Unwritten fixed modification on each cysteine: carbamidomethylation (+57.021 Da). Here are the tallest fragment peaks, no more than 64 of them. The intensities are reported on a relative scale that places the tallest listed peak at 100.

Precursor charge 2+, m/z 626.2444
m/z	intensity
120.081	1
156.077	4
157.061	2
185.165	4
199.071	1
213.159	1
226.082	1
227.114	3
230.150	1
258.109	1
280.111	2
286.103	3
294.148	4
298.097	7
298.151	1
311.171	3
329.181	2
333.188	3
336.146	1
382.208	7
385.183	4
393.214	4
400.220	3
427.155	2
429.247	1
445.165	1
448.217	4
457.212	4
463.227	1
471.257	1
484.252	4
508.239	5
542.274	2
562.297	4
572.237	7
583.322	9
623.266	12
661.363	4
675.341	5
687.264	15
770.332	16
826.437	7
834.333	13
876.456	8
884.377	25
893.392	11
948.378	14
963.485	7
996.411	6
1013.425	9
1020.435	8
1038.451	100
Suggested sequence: SSENFDDYM(+15.99)K
Probability: 99%
PTMs: oxidation on M9; Error: -1.5 ppm; Intensity explained: 36%; Backbone bonds with an ion: 6 of 9; Termini: one end was not made by the enzyme
Fragment ions: 120.081 is Imm-F, 157.061 is b2-H2O, 230.150 is y2-CH4SO, 286.103 is b3-H2O, 294.148 is y2, 393.214 is y3-CH4SO, 457.212 is y3, 508.239 is y4-CH4SO, 572.237 is y4, 623.266 is y5-CH4SO, 687.264 is y5, 770.332 is y6-CH4SO, 834.333 is y6, 884.377 is y7-CH4SO, 948.378 is y7, 1013.425 is y8-CH4SO

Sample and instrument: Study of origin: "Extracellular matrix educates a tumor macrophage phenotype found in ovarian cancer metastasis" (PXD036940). Species: Homo sapiens. Experimental condition: clinical group: ovarian cancer metastasis; extract: ECM enrichment, urea solubilization, trypsin digest. Digestion: trypsin. Measurements were performed with Q Exactive as the instrument.